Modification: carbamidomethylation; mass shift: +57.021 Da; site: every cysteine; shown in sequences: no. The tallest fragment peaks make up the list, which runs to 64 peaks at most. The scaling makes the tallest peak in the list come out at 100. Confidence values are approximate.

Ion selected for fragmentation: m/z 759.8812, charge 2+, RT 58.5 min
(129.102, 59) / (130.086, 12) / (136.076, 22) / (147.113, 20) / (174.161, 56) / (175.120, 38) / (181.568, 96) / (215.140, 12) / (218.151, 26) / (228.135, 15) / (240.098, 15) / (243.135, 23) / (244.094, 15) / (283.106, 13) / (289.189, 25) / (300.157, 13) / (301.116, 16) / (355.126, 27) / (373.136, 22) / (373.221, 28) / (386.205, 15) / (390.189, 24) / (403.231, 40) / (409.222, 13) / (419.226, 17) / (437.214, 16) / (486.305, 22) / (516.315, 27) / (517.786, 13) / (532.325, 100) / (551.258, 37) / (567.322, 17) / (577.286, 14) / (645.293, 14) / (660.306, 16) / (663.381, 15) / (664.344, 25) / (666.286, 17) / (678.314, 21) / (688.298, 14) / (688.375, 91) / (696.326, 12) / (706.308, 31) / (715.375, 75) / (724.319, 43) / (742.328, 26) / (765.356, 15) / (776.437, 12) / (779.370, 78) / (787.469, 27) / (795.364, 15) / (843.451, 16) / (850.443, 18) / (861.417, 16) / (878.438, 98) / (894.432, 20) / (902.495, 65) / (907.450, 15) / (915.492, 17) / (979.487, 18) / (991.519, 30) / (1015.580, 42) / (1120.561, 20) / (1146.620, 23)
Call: EDQMIDTSILPTR (confidence 0.99)
PTMs: none | Molecular formula: C63H107N17O24S | Monoisotopic mass: 1517.7396 Da | Precursor error: +5.5 ppm | Bonds covered: 7 of 12 | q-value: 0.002 | Protein match: Mediator of RNA polymerase II transcription subunit 5 (NUT1, P53114) | Position in protein: 464-476 | Taxon: Saccharomyces cerevisiae | Observed mass: 1517.748 Da | Residues the ladder does not order: E1-Q3, T7-I9, P11-T12
Assignments: 175.120 = y1+, 355.126 = b3-H2O+, 373.136 = b3+, 373.221 = y3+, 486.305 = y4+, 787.469 = y7+, 902.495 = y8+, 1015.580 = y9+, 1146.620 = y10+

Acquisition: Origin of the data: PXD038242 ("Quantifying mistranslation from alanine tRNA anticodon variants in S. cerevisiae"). Taxon: Saccharomyces cerevisiae. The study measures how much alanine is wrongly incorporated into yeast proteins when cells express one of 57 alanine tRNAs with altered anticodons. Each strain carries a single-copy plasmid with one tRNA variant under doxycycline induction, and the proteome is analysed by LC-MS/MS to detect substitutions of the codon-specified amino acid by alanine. Sample conditions: material: cells; medium: medium lacking leucine and uracil. Protein cleavage by trypsin. The spectra come from Orbitrap Eclipse, and fragmentation was by HCD.